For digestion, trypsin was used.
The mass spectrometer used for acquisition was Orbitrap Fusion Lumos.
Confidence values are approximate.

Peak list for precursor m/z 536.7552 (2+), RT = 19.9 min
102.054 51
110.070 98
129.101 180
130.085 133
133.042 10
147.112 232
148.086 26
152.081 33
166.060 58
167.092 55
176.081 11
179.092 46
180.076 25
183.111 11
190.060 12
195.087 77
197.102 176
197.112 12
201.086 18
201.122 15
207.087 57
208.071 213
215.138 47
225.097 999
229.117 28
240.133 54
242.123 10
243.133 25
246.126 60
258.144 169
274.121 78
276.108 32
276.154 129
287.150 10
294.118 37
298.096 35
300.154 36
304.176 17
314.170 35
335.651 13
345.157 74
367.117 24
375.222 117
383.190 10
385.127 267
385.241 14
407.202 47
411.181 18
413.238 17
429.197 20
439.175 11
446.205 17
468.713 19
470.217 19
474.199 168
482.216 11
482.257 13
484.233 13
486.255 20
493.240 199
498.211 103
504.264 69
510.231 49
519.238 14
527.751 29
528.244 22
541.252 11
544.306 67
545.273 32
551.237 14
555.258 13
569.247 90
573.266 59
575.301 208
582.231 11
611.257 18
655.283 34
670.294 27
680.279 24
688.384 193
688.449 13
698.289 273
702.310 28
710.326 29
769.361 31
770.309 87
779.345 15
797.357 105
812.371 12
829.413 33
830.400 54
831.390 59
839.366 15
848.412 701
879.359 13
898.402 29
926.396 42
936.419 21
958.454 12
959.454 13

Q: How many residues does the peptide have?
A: Peptide length = 9 residues.

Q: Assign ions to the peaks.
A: 102.054: E immonium, 110.070: H immonium, 129.101: y1-H2O, 130.085: y1-NH3, 133.042: C(cam) immonium, 147.112: y1, 197.102: a2, 201.086: internal-AE, 201.122: internal-EV-CO, 207.087: b2-H2O, 225.097: b2, 229.117: internal-EV, 246.126: internal-C[Carbamidomethyl]I-CO, 258.144: y2-H2O, 274.121: internal-C[Carbamidomethyl]I, 276.154: y2, 298.096: internal-HC[Carbamidomethyl], 300.154: internal-AEV, 314.170: internal-IAE, 345.157: internal-C[Carbamidomethyl]IA, 367.117: b3-H2O, 375.222: y3, 385.127: b3, 411.181: internal-HC[Carbamidomethyl]I, 413.238: internal-IAEV, 429.197: internal-AEVE, 470.217: a4, 474.199: internal-C[Carbamidomethyl]IAE, 482.216: internal-HC[Carbamidomethyl]IA, 484.233: y8-H2O++, 486.255: y4-H2O, 493.240: y8++, 498.211: b4, 504.264: y4, 527.751: prec-H2O++, 528.244: prec-NH3++, 541.252: a5, 551.237: b5-H2O, 569.247: b5, 575.301: y5, 670.294: a6, 680.279: b6-H2O, 688.384: y6, 698.289: b6, 769.361: a7, 779.345: b7-H2O, 797.357: b7, 830.400: y7-H2O, 831.390: y7-NH3, 848.412: y7, 898.402: a8, 926.396: b8

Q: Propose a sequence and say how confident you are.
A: SHC[Carbamidomethyl]IAEVEK [99%]